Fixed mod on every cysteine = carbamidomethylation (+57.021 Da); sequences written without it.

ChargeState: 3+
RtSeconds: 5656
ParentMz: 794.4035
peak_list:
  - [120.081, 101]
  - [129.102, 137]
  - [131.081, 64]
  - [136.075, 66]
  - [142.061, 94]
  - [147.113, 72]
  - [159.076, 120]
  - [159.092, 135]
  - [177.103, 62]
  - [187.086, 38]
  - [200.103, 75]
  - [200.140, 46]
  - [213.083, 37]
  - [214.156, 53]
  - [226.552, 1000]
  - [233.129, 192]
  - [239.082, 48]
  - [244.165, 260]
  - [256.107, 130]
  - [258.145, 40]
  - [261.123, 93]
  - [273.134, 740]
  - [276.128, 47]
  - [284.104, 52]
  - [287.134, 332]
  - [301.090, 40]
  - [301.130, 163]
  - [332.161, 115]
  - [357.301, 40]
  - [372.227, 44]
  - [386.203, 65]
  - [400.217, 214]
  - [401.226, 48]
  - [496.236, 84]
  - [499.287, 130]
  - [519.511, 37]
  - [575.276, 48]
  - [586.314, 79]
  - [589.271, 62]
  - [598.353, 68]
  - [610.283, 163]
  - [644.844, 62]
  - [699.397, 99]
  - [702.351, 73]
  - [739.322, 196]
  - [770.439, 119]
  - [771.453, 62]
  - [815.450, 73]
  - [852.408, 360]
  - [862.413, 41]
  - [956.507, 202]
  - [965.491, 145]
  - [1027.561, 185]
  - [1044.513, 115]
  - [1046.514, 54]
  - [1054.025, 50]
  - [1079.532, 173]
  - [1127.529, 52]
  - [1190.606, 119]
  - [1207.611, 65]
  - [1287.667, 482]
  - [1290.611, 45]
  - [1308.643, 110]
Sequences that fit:
* SAQIVVGFAAETQNIIENGYEK (near certain, 99%)
Modifications: none; Monoisotopic mass: 2380.1911 Da; Precursor error: -1.0 ppm; Explained intensity: 32%; Order not shown by the fragments: S1-A2, G7-E11, T12-Q13, G19-E21
Peak assignments: 120.081 immonium F, 129.102 y1-H2O+, 131.081 a2+, 136.075 immonium Y, 147.113 y1+, 159.076 b2+, 258.145 y2-H2O+, 287.134 b3+, 400.217 b4+, 496.236 y4+, 499.287 b5+, 598.353 b6+, 610.283 y5+, 739.322 y6+, 852.408 y7+, 965.491 y8+, 1079.532 y9+, 1290.611 y11-H2O+, 1308.643 y11+
Likely interfering peptide: NWPYAWALLNDPK [z=2] - 244.165 y2+, 301.130 b2+, 586.314 y5+, 699.397 y6+, 770.439 y7+, 1027.561 y9+, 1287.667 y11+

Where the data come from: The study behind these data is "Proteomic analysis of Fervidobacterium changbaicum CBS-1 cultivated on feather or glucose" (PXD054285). Sample source (organism): Fervidobacterium changbaicum. Sample details: strain: CBS-1; genome: CP026721. Protein digestion was performed with trypsin. Spectra were acquired on Orbitrap Exploris 480.